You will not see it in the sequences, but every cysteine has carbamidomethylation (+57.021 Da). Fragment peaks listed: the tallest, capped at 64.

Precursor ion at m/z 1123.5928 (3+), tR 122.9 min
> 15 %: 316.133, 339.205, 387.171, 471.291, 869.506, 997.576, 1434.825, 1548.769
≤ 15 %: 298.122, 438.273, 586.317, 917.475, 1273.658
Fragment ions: [(471.291, "y4"), (1434.825, "y15"), (1548.769, "b15"), (316.133, "int PSM"), (387.171, "int APSM"), (869.506, "y8"), (1273.658, "b13-H2O"), (917.475, "b9"), (298.122, "int PSM-H2O"), (586.317, "y5")]
Leading candidate: IDQAHPVGVTSVSWAPSMAPGALVGAGLLDPVQK [60%]; another sequence or form [40%]
Precursor neutral mass: 3367.757 Da

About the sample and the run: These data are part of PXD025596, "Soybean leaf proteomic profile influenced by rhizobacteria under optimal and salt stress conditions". This one is from Glycine max. Sample details: material: leaf; setting: growth chamber, vermiculite; time: 28 days after planting. Cleaved with trypsin. The spectra were recorded on Q Exactive HF.